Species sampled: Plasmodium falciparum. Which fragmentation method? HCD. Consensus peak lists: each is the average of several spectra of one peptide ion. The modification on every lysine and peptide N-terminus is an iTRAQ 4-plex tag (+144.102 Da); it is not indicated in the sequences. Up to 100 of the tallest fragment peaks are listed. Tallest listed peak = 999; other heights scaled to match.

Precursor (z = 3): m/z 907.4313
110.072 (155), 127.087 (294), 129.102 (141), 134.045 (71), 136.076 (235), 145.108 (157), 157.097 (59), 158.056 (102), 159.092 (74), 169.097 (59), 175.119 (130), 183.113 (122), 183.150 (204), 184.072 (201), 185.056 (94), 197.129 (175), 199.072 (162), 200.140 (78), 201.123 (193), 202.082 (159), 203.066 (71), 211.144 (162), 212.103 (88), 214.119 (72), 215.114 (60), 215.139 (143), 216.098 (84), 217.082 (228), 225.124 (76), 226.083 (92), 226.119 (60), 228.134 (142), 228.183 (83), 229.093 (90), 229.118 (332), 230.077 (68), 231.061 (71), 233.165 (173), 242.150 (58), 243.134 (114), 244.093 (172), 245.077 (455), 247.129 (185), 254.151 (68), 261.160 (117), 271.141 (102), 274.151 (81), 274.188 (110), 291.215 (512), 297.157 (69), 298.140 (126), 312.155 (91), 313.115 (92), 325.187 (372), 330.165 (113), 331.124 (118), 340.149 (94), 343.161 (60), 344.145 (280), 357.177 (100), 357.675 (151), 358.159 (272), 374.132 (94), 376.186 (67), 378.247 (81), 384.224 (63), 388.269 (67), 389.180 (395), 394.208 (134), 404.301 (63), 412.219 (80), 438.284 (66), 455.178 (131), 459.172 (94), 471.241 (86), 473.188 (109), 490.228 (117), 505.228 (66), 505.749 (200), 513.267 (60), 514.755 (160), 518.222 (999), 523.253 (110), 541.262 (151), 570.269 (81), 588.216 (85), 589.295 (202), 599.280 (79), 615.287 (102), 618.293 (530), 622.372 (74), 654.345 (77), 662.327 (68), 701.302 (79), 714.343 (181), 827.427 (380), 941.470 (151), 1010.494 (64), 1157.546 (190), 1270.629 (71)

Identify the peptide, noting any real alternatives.
EDEVPINSELFIDELDDLDQLD (99%)

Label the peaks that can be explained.
b3+ 518.222 | b2+ 389.180 | b6+ 827.427 | int PIN 325.187 | y2-H2O+ 229.118 | int DEV 344.145 | y3-NH3+ 358.159 | b9+ 1157.546 | y2+ 247.129 | b5+ 714.343 | whole tag 145.108 | b7+ 941.470 | int PINSE 541.262 | int NSE 331.124 | int SEL 330.165 | y4-NH3+ 473.188 | y3-H2O+ 357.177 | int DDLD 459.172 | int NSE-H2O 313.115 | int SEL-H2O 312.155 | int IDEL 471.241 | b1+ 274.151 | int PINS 412.219 | b4-H2O+ 599.280 | y6-NH3+ 701.302 | int PINSEL 654.345 | y1+ 134.045 | b10+ 1270.629 | int FID 376.186 | int FIDE 505.228 | b8-H2O+ 1010.494

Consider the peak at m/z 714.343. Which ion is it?
The m/z 714.343 peak is b5+, meaning the first 5 residues (EDEVP), charge 1+.

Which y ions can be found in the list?
y1 and y2.

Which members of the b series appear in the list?
b1, b2, b3, b5, b6, b7, b9 and b10.